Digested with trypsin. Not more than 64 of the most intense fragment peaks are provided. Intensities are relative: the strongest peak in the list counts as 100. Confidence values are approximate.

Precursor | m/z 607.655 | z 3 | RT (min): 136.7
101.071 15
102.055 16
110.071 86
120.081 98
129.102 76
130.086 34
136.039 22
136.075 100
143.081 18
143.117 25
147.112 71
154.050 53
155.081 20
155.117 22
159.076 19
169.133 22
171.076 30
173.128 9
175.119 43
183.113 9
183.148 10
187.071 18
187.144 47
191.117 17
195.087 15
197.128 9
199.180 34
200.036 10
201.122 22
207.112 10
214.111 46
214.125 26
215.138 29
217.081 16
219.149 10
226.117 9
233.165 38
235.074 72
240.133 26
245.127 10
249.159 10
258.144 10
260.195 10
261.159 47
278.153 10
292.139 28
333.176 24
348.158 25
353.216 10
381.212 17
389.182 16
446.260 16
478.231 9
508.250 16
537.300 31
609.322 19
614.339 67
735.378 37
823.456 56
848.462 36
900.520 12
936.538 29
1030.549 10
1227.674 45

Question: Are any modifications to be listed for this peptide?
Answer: Yes. Modification(s): oxidation on M2.

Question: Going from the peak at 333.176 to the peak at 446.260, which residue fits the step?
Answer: A difference of 113.084 is observed; it matches leucine or isoleucine (L/I), residue mass 113.084.

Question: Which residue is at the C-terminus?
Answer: Lysine, symbol K.

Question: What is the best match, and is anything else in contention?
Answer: {"SM[Oxidation]LFVPGHITLYLGEK": "90%"}

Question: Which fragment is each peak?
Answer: imm(E) 102.055; imm(H) 110.071; imm(F) 120.081; y1-H2O 129.102; y1-NH3 130.086; imm(Y) 136.075; y1 147.112; internal PG 155.081; internal GE-CO 159.076; internal VP-CO 169.133; b2-CH4SO 171.076; internal GE 187.071; internal IT-CO 187.144; internal GH 195.087; internal VP 197.128; internal IT 215.138; internal LF-CO 233.165; b2 235.074; y2-H2O 258.144; internal LF 261.159; internal PGH 292.139; y3 333.176; b3 348.158; y4 446.260; y9^2 537.300; y5 609.322; y11^2 614.339; y7 823.456; y8 936.538; y11 1227.674

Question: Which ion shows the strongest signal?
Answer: Identity of m/z 136.075: imm(Y) - the immonium ion of tyrosine.